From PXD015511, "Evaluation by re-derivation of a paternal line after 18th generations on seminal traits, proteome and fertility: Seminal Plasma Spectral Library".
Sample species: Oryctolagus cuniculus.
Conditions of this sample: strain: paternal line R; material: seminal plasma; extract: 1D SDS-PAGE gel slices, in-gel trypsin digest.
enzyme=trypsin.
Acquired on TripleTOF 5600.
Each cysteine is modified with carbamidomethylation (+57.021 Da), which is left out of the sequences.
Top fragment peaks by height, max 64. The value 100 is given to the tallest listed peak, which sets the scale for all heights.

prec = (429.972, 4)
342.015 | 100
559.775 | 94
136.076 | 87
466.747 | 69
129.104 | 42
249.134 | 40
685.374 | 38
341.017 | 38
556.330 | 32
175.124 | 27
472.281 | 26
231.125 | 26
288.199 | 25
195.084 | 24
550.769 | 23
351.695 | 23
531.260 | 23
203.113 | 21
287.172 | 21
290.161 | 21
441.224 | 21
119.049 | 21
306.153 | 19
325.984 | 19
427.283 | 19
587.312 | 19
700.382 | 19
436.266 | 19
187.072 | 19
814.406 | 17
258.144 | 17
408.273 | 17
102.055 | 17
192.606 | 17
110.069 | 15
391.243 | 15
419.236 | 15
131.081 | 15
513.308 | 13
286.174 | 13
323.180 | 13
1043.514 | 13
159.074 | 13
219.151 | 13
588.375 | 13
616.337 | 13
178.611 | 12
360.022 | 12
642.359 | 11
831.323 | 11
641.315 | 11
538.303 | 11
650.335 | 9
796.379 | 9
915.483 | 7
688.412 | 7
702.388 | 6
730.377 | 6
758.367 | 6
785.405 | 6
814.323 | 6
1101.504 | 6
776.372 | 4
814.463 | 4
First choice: KHGLYGETEEERIR (confidence 0.99)
Modified residues: none
Molecular formula: C73H117N23O25
Calculated mass: 1715.8591 Da
Share of listed intensity explained: 51%
Bond coverage: 8 of 13
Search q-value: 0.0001
Protein: Glutathione S-transferase (GSTM3, A0A5F9DL83)
Location: 141-154
Species: Oryctolagus cuniculus
Neutral mass: 1715.859 Da
Identified fragments:
* 102.055 = imm. E
* 110.069 = imm. H
* 136.076 = imm. Y
* 159.074 = internal GE-CO
* 187.072 = internal GE
* 249.134 = b2-NH3
* 287.172 = y4++
* 288.199 = y2
* 306.153 = b3-NH3
* 323.180 = b3
* 351.695 = y5++
* 408.273 = a4
* 419.236 = b4-NH3
* 427.283 = y3-NH3
* 436.266 = b4
* 466.747 = y7++
* 531.260 = y8++
* 550.769 = y9-H2O++
* 556.330 = y4-NH3
* 559.775 = y9++
* 641.315 = y10++
* 685.374 = y5-NH3
* 702.388 = y5
* 785.405 = b7
* 814.406 = y6-NH3
* 1043.514 = y8-H2O
* 1101.504 = y9-NH3